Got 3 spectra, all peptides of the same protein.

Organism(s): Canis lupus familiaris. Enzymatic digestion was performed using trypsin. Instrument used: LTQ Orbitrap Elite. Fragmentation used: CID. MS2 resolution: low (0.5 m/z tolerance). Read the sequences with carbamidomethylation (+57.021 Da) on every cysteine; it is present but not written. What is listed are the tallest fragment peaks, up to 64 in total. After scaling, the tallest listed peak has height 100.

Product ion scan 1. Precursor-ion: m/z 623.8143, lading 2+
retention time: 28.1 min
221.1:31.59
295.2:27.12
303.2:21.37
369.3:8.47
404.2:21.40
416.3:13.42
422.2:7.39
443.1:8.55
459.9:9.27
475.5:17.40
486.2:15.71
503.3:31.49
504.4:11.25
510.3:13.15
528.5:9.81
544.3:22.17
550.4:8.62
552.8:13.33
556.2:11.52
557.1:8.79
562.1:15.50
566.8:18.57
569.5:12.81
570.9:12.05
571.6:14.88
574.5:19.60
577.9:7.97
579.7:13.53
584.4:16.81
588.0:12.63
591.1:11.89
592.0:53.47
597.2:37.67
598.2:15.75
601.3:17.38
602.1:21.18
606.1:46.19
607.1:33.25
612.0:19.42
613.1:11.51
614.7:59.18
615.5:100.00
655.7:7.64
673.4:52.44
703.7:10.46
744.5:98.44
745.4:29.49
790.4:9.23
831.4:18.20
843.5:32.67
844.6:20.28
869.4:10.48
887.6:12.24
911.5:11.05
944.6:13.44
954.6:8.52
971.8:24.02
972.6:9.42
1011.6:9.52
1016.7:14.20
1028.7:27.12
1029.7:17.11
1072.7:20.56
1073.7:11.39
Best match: M(ox)AGQVAEQLQR
Match confidence: very high
Also possible: -
Peaks accounted for: 303.2 [y(2)] | 404.2 [b(4)] | 416.3 [y(3)] | 422.2 [y(7) 2+] | 486.2 [b(5)-NH3 or y(8) 2+] | 503.3 [b(5)] | 504.4 [b(5) iso1] | 544.3 [y(4)] | 550.4 [y(10) 2+] | 556.2 [b(6)-H2O] | 614.7 [p-H2O 2+] | 673.4 [y(5)] | 744.5 [y(6)] | 745.4 [y(6) iso1] | 831.4 [b(8)] | 843.5 [y(7)] | 844.6 [y(7) iso1] | 944.6 [b(9)] | 954.6 [y(8)-NH3] | 1028.7 [y(9)] | 1029.7 [y(9) iso1] | 1072.7 [b(10)] | 1073.7 [b(10) iso1]

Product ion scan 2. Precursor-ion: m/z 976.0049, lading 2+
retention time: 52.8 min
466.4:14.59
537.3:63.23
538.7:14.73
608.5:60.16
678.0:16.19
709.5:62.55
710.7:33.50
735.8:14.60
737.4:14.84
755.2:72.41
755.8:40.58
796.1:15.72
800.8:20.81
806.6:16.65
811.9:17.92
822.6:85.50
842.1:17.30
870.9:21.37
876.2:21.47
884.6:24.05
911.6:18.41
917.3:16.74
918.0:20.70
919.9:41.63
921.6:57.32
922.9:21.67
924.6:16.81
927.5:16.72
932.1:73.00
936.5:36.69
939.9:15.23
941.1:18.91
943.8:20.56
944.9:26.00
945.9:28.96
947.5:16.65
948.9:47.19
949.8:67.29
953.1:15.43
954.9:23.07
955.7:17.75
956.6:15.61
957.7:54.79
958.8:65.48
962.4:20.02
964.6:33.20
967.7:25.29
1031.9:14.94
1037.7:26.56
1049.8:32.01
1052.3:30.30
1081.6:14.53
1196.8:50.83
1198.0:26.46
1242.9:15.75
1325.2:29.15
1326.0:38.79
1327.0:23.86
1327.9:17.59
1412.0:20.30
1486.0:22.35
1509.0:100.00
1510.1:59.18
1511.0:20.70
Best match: LSGANPSGAFQVLTAAYQR
Match confidence: very high
Also possible: -
Peaks accounted for: 466.4 [y(3)] | 537.3 [y(4)] | 608.5 [y(5)] | 709.5 [y(6)] | 710.7 [y(6) iso1] | 737.4 [b(9)-H2O] | 755.2 [y(14) 2+] | 822.6 [y(7)] | 876.2 [y(17) 2+] | 884.6 [b(10)-H2O] | 919.9 [y(18) 2+] | 921.6 [y(8)] | 1049.8 [y(9)] | 1196.8 [y(10)] | 1198.0 [y(10) iso1] | 1242.9 [b(13)] | 1412.0 [y(13)] | 1486.0 [b(16)] | 1509.0 [y(14)] | 1510.1 [y(14) iso1]

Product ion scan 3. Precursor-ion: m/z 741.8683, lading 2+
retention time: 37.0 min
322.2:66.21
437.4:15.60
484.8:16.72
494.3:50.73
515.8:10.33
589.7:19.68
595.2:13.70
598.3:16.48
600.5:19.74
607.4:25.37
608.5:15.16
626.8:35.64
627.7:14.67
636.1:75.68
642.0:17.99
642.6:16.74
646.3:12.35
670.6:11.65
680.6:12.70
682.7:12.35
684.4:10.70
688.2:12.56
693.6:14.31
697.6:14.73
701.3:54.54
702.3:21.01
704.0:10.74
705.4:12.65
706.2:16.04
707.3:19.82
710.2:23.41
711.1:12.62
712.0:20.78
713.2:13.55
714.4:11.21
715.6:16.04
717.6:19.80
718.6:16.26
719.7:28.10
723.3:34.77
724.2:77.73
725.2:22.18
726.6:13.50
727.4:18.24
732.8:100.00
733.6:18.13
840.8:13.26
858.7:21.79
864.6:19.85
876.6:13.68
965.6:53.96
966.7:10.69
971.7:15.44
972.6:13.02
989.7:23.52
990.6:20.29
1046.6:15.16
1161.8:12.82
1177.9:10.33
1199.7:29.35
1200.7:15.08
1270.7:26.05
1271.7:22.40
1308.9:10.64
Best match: LVASM(ox)TEQLGDFR
Match confidence: very high
Also possible: -
Peaks accounted for: 322.2 [y(2)] | 437.4 [y(3)] | 494.3 [y(4)] | 600.5 [y(10) 2+] | 607.4 [y(5)] | 636.1 [y(11) 2+] | 732.8 [p-H2O 2+] | 864.6 [y(7)] | 876.6 [b(8)] | 965.6 [y(8)] | 966.7 [y(8) iso1] | 971.7 [b(9)-H2O] | 989.7 [b(9)] | 1046.6 [b(10)] | 1199.7 [y(10)] | 1200.7 [y(10) iso1] | 1270.7 [y(11)] | 1271.7 [y(11) iso1] | 1308.9 [b(12)]

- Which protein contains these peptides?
  Laminin subunit beta-3 (LAMB3, A0A8C0SZC7).

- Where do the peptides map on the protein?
  LSGANPSGAFQVLTAAYQR (706-724), MAGQVAEQLQR (831-841), LVASMTEQLGDFR (1028-1040).

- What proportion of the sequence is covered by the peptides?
  covered=43; length=1172 residues; coverage=4%